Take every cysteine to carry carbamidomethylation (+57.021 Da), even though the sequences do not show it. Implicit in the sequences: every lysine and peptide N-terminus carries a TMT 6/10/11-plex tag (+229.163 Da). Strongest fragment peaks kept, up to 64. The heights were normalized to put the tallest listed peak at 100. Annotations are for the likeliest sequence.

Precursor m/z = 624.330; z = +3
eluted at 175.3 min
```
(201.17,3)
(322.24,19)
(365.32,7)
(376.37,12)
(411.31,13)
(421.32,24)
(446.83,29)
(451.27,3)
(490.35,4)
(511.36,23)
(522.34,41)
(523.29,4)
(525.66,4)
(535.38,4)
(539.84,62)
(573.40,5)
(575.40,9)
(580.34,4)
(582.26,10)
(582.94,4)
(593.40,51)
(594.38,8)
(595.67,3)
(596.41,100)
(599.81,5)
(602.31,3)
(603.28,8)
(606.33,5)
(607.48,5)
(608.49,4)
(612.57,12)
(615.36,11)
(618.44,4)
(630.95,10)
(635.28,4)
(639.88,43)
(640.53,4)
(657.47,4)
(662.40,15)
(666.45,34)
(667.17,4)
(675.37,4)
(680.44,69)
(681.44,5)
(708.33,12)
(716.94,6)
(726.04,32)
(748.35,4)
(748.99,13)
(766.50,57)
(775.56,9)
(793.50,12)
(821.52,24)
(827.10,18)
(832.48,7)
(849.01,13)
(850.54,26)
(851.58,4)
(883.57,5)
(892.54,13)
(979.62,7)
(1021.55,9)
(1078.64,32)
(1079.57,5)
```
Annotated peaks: y2 +FR (322.24), y3 +V (421.32), y4 +T (522.34), y5 +A (593.40), y6 +S (680.44), y7 +I (793.50), y8 +G (850.54), y9 +E (979.62), y9++ (490.35), y11++ +IA (582.26), b4 (708.33), b5 +I (821.52), b5++ (411.31), b6 +A (892.54), b6++ (446.83), b7 +E (1021.55), b7++ (511.36), b8 +G (1078.64), b8++ (539.84), b9++ +I (596.41), b10++ +S (639.88), b11++ +A (675.37), b12++ +T (726.04), b13++ +V (775.56), b14++ +F (849.01), y5-H2O (575.40), y6-H2O (662.40), y8-H2O (832.48), y11-H2O++ (573.40), b10-H2O++ (630.95), b11-H2O++ (666.45), b12-H2O++ (716.94), b13-H2O++ (766.50), y4 iso1 (523.29), y5 iso1 (594.38), y6 iso1 (681.44), y8 iso1 (851.58), b8 iso1 (1079.57)
Leading candidate: GEYEIAEGISATVFR
P(correct): 0.99
Chemical formula: C81[13C]4H132N19[15N]O27 | Theoretical neutral mass: 1869.9675 Da | Backbone bonds with an ion: 11 of 14 | Protein's organism: Homo sapiens

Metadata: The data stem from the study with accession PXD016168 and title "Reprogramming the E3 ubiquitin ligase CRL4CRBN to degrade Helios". The sample was obtained from Homo sapiens. Sample conditions: run type: fraction series; strain: Jurkat; material: cells; health: T-cell acute lymphoblastic leukemia cell line; time: 4 hours; tmt channels: vehicle (DMSO) x3, ALV1 1 µM, ALV2 1 µM; fraction: 16. Cleaved with trypsin. How were the spectra acquired? On Orbitrap Fusion Lumos, using CID. The fragment scans are low resolution (about ±0.5 m/z).